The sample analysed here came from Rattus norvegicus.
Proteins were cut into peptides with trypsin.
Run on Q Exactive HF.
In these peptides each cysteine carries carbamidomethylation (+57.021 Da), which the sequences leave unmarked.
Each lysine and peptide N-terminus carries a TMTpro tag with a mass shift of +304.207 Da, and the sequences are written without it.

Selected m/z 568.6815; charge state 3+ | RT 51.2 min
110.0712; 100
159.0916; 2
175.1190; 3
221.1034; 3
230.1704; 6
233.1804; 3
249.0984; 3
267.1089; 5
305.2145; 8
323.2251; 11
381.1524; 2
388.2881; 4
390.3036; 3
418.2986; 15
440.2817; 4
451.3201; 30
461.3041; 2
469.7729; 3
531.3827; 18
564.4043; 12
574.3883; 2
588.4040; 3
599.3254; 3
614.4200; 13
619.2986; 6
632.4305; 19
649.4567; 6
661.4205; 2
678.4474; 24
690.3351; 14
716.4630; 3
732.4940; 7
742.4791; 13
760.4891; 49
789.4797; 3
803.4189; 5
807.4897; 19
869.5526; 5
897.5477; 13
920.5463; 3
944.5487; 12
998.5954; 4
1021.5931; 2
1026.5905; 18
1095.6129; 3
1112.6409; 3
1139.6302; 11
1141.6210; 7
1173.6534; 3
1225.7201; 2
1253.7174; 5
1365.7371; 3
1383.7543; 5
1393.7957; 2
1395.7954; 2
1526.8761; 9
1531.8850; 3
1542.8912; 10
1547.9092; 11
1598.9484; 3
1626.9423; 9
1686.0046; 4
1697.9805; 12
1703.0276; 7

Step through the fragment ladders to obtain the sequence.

Precursor record: m/z 568.6815 | charge 3+ | neutral mass 1703.023 Da.

With water plus a proton (19.018) as the starting point, the y ladder from the C-terminus reads:
y1 451.3201: +432.3023 = K(+304.21)
y2 564.4043: +113.0842 = L/I
y3 678.4474: +114.0431 = N
y4 807.4897: +129.0423 = E
y5 944.5487: +137.0590 = H
y7 1173.6534: +229.1047 = tentatively Q + T, order unknown
Spacing between the final y ion and MH+: 530.38 = possibly L/I + L/I, after taking off the terminal +304.21

b series, N-terminal end first, starting from the mass of a proton (1.007):
b1 418.2986: +417.2913 = L/I with the terminal +304.21
b2 531.3827: +113.0841 = L/I
b3 632.4305: +101.0478 = T
b4 760.4891: +128.0586 = Q
b5 897.5477: +137.0586 = H
b6 1026.5905: +129.0428 = E
b8 1253.7174: +227.1269 = tentatively A + R, or L/I + N, or Q + V, order unknown
From the final b ion to the whole peptide (MH+ minus water): 432.30 = K(+304.21)

LLTQHENIK is the matched peptide, and its calculated mass is 1703.023 Da. The steps do not tell L from I, so the letters chosen there are not shown by the ladders.

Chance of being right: 99%
Fragment assignments: 110.0712 = imm. H | 249.0984 = internal HE-H2O | 267.1089 = internal HE | 305.2145 = cleaved tag | 381.1524 = internal HEN | 390.3036 = a1 | 418.2986 = b1 | 451.3201 = y1 | 531.3827 = b2 | 564.4043 = y2 | 614.4200 = b3-H2O | 632.4305 = b3 | 661.4205 = y3-NH3 | 678.4474 = y3 | 732.4940 = a4 | 742.4791 = b4-H2O | 760.4891 = b4 | 789.4797 = y4-H2O | 807.4897 = y4 | 869.5526 = a5 | 897.5477 = b5 | 944.5487 = y5 | 998.5954 = a6 | 1026.5905 = b6 | 1173.6534 = y7 | 1225.7201 = a8 | 1253.7174 = b8